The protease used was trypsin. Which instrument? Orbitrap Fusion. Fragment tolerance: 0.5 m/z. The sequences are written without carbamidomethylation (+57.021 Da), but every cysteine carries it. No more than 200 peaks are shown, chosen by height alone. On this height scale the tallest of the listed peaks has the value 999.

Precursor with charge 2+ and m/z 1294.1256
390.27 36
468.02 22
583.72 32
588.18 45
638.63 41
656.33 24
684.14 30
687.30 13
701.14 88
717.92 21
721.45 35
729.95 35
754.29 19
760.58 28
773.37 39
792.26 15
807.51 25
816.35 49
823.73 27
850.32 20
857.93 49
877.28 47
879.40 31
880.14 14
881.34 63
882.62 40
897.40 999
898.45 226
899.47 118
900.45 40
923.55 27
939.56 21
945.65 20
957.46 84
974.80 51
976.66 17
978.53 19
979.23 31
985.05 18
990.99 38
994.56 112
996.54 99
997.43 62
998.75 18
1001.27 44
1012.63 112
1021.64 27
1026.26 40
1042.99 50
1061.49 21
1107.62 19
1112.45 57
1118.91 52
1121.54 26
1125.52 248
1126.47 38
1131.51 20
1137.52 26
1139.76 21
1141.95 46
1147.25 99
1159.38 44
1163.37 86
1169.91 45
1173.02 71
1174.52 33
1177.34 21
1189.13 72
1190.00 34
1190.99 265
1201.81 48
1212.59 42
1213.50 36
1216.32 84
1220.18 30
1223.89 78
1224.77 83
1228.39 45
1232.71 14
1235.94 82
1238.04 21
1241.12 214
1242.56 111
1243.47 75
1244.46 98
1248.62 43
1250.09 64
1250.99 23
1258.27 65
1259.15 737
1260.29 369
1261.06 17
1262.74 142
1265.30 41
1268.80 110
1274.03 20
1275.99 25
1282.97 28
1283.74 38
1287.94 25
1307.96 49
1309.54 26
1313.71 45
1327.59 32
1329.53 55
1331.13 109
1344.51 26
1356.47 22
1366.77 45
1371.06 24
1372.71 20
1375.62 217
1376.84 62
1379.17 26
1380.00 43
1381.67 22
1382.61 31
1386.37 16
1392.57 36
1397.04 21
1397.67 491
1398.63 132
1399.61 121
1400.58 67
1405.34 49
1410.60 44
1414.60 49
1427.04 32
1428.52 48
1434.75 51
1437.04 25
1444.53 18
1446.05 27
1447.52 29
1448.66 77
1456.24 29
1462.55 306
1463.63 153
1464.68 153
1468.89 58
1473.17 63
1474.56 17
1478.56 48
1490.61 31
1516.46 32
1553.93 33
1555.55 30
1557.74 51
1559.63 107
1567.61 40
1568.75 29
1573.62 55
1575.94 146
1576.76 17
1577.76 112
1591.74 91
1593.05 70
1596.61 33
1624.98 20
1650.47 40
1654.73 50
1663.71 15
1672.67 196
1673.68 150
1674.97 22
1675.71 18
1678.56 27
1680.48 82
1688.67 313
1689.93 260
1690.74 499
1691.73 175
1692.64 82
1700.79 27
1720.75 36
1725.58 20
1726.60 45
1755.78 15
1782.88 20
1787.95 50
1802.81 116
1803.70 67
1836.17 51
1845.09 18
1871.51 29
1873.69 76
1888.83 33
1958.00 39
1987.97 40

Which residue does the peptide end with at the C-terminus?
Residue: lysine (K).

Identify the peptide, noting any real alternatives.
GEDQIGDAILLSDTYVPVEDFYK
ID confidence: high

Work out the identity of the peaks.
y5 = 701.14, y7-H2O = 879.40, b9-H2O = 881.34, y7 = 897.40, y7 iso1 = 898.45, b10-H2O or y17^2+ = 994.56, y8 = 996.54, y8 iso1 = 997.43, b10 = 1012.63, b11 = 1125.52, b11 iso1 = 1126.47, y9 = 1159.38, b12 = 1212.59, b12 iso1 = 1213.50, y10-H2O = 1242.56, b13-H2O = 1309.54, b13 = 1327.59, y11 = 1375.62, b14-H2O = 1410.60, b14 = 1428.52, y12 = 1462.55, y12 iso1 = 1463.63, y13-H2O = 1557.74, b15-H2O = 1573.62, y13 = 1575.94, y13 iso1 = 1576.76, b15 = 1591.74, b16-H2O = 1672.67, b16-H2O iso1 = 1673.68, y14 = 1688.67, b16 = 1690.74, b16 iso1 = 1691.73, b17 = 1787.95

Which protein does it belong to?
Xanthine dehydrogenase accessory factor (B2M23_20385, A0AAC9QXU9), residues 135 to 157; it is shared, with other genes numbering 1.